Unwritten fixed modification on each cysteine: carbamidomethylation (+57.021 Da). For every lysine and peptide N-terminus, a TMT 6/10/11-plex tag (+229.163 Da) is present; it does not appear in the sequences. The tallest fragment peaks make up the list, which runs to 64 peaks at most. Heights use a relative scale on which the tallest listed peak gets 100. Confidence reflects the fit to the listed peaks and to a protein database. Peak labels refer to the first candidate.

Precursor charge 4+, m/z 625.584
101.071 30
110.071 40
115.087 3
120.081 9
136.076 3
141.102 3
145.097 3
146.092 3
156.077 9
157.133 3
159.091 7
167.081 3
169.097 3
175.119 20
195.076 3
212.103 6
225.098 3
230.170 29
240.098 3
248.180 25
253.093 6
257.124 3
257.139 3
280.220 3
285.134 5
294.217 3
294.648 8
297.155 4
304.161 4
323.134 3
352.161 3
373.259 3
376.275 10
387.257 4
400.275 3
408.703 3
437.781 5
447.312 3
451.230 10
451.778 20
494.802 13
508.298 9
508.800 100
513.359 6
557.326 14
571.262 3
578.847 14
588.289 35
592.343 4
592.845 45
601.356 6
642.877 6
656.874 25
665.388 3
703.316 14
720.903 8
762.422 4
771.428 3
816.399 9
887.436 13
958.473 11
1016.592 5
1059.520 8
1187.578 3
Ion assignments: b4^2+ (508.800); b6^2+ (592.845); Imm-H (110.071); y4 (588.289); Imm-Q (101.071); cleaved tag (230.170); b7^2+ (656.874); b3^2+ (451.778); y1 (175.119); y5 (703.316); b5^2+ (557.326); y7 (887.436); y8 (958.473); y3 (451.230); y6 (816.399); Imm-F (120.081); b8^2+ (720.903); y4^2+ (294.648); y9 (1059.520); Imm-W (159.091); internal DH (253.093); internal NP (212.103); b4 (1016.592); internal HF (285.134); b9-18^2+ (762.422); internal PAQ (297.155); b2^2+ (387.257); y2 (304.161); internal PA (169.097); b1^2+ (294.217); internal PA-28 (141.102); internal HF-28 (257.139); internal DH-28 (225.098); y5^2+ (352.161); b9^2+ (771.428); y4-17 (571.262); internal QQ (257.124); y10 (1187.578); y6^2+ (408.703)
Possible sequences:
- KWENPAQQTAALDHFER, 0.99
Modified residues: only the fixed ones
Molecular formula: C106[13C]8H173N29[15N]2O32
Intensity explained: 78%
Bonds covered: 16 of 16
Species: Oreochromis niloticus
Measured neutral mass: 2498.307 Da
Stretches of unproven order: none

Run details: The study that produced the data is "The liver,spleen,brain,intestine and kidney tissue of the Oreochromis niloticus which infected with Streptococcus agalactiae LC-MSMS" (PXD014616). Organism: Oreochromis niloticus niloticus. Recorded for this sample: fraction: 10. Enzyme used for proteolysis: trypsin. The peptide ions were fragmented by HCD; the mass spectrometer was Q Exactive.